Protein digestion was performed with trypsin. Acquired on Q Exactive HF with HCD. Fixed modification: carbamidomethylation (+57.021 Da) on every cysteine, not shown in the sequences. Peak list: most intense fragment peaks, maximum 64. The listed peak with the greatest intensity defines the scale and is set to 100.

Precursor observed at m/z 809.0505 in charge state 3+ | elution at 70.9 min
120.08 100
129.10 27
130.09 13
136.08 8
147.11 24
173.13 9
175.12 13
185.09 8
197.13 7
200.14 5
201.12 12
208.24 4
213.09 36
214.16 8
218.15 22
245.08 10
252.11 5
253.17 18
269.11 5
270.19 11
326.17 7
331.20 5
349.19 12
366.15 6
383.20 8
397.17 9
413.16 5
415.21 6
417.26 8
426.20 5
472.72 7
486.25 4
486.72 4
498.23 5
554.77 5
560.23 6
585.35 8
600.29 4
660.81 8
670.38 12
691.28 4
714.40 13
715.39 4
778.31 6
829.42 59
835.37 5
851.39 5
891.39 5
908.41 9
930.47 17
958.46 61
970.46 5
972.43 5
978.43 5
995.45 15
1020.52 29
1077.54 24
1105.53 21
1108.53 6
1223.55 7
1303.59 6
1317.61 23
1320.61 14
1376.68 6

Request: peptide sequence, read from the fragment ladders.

The precursor sits at m/z 809.0505 with charge 3+, so the neutral mass is 2424.130 Da.

Here is the y series, read from the C-terminus and starting from water plus a proton (19.018):
y1 147.11: +128.09 = K
y2 218.15: +71.04 = A
y3 349.19: +131.04 = M
y4 486.25: +137.06 = H
y5 600.29: +114.04 = N
y7 851.39: +251.10 = a gap, perhaps H + N
y8 908.41: +57.02 = G
y9 995.45: +87.04 = S
y10 1108.53: +113.08 = L/I
y11 1223.55: +115.02 = D
y12 1320.61: +97.06 = P
From the last y ion up to MH+: 1104.53 = an open gap

b ions read from the N-terminal end; the starting point is a proton (1.007):
b2 270.19: +269.18 = a gap, perhaps L/I + R
b3 417.26: +147.07 = F
b5 585.35: +168.09 = a gap, perhaps A + P
b6 714.40: +129.05 = E
b7 829.42: +115.02 = D
b8 958.46: +129.04 = E
b9 1105.53: +147.07 = F
b11 1317.61: +212.08 = a gap, perhaps D + P

Putting the steps together: [269.18]F[168.09]EDEFPDLSG[251.10]NHMAK. This is not a full sequence. Mass does not tell L from I, so L stands for either.

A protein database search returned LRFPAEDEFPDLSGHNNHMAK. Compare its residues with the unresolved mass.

The gap of 269.18 is LR, calculated 269.185.
The gap of 168.09 is PA, calculated 168.090.
The gap of 251.10 is HN, calculated 251.102.
Peptide mass: 2424.128 Da (calculated).

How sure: 0.99
Assignments: immonium F at 120.08, y1-H2O at 129.10, y1-NH3 at 130.09, y1 at 147.11, PD-CO internal at 185.09, y2-H2O at 200.14, y2-NH3 at 201.12, PD internal at 213.09, y2 at 218.15, ED internal at 245.08, HN internal at 252.11, b2-NH3 at 253.17, HM internal at 269.11, b2 at 270.19, PDL internal at 326.17, y3 at 349.19, HNN internal at 366.15, b7^2 at 415.21, b3 at 417.26, y7^2 at 426.20, y4 at 486.25, y9^2 at 498.23, y10^2 at 554.77, b5 at 585.35, y5 at 600.29, y12^2 at 660.81, b6 at 714.40, b7 at 829.42, y7 at 851.39, y8-NH3 at 891.39, y8 at 908.41, a8 at 930.47, b8 at 958.46, b17^2 at 970.46, y9-NH3 at 978.43, y9 at 995.45, a9 at 1077.54, b9 at 1105.53, y10 at 1108.53, y11 at 1223.55, y12-NH3 at 1303.59, b11 at 1317.61, y12 at 1320.61